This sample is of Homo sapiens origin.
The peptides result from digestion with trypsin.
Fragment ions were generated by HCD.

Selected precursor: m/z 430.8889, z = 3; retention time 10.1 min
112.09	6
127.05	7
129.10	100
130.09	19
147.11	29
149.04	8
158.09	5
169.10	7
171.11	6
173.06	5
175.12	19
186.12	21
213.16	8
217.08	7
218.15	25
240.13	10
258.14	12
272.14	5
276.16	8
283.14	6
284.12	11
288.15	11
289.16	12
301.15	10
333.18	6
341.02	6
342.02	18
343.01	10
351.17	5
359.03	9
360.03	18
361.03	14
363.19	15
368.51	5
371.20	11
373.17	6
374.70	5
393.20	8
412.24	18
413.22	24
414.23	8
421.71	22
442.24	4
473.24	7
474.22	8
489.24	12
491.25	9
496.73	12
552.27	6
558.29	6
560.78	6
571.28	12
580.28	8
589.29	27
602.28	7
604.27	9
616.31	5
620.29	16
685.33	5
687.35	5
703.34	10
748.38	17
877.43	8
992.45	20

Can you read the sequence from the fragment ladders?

The precursor at m/z 430.8889, charge 3+, has a neutral mass of 1289.645 Da.

Reading the y ions from the C-terminus, with water plus a proton (19.018) as the start:
y1 147.11: +128.09 = K
y2 276.16: +129.05 = E
y3 363.19: +87.03 = S
y4 491.25: +128.06 = Q
y5 620.29: +129.04 = E
y6 748.38: +128.09 = K
y7 877.43: +129.05 = E
y8 992.45: +115.02 = D
Last y ion to MH+: 298.20 = a stretch that the mass alone does not identify

b series, read from the N-terminus, beginning at a proton (1.007):
b2 171.11: +170.10 = a gap (could be A + V, or G + L/I, in either order)
b4 414.23: +243.12 = a gap (could be D + K, or G + W, or R + S, in either order)

Joining the ladders at b 171.11 and y 992.45: 128.10 = K

These steps get as far as [170.10]KDEKEQSEK, leaving the gaps open.

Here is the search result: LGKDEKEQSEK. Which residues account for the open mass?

170.10 = LG (calculated 170.106)
Total: 1289.646 Da calculated, 1289.645 Da from the precursor.

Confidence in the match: very high, 99%
Peak assignments: y1-H2O at 129.10, y1-NH3 at 130.09, y1 at 147.11, b2 at 171.11, y2-H2O at 258.14, y2 at 276.16, int(GKD) at 301.15, y3 at 363.19, int(KDE) at 373.17, y6++ at 374.70, y10+++ at 393.20, b4 at 414.23, y4-H2O at 473.24, y4-NH3 at 474.22, y4 at 491.25, y8++ at 496.73, y9-NH3++ at 552.27, y9++ at 560.78, y10-H2O++ at 580.28, y10++ at 589.29, y5-H2O at 602.28, y5 at 620.29, y6 at 748.38, y7 at 877.43, y8 at 992.45